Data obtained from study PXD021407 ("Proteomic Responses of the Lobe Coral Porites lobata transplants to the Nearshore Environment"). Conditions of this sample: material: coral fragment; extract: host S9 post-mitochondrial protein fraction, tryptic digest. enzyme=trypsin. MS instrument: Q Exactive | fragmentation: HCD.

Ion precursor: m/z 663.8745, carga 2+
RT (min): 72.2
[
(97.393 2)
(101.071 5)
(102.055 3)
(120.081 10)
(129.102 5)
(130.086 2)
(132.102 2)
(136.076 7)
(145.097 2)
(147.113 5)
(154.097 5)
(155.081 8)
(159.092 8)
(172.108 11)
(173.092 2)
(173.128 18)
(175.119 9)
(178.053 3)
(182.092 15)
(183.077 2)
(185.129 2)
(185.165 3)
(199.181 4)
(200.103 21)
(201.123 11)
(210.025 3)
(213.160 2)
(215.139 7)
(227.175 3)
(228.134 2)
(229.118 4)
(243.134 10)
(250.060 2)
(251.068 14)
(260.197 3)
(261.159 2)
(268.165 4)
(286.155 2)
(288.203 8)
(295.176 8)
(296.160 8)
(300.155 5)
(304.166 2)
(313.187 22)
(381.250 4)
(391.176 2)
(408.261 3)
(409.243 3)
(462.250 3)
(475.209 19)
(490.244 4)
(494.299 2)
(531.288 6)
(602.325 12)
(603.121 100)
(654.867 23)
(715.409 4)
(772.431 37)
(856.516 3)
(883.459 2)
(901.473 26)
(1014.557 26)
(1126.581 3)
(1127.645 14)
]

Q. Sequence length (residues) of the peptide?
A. 12 residues in total.

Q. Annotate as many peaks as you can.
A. 175.119 [y1], 288.203 [y2], 531.288 [y4], 602.325 [y5], 715.409 [y6], 772.431 [y7], 901.473 [y8], 1014.557 [y9], 1127.645 [y10], 200.103 [b2], 313.187 [b3], 883.459 [y8-H2O], 182.092 [b2-H2O], 183.077 [b2-NH3], 295.176 [b3-H2O], 296.160 [b3-NH3], 408.261 [b4-H2O], 409.243 [b4-NH3], 101.071 [a1], 172.108 [a2], 654.867 [p-H2O^2], 185.129 [internal-AI], 199.181 [internal-IL-CO], 215.139 [internal-LE-CO], 227.175 [internal-IL], 243.134 [internal-LE], 300.155 [internal-LEG], 102.055 [immonium E]

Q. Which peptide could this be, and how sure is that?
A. QAILEGLANELR
Confidence: 99%

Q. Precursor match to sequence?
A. Theoretical m/z 663.8724; mass error +3.1 ppm.

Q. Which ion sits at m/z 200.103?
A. The annotation at m/z 200.103 is b2, which stands for the first 2 residues (QA), charge 1+.

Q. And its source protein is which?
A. Uncharacterized protein (PLOB_00003347, A0ABN8Q7F7), residues 162 to 173.

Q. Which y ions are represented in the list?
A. y1, y2, y4, y5, y6, y7, y8, y9 and y10.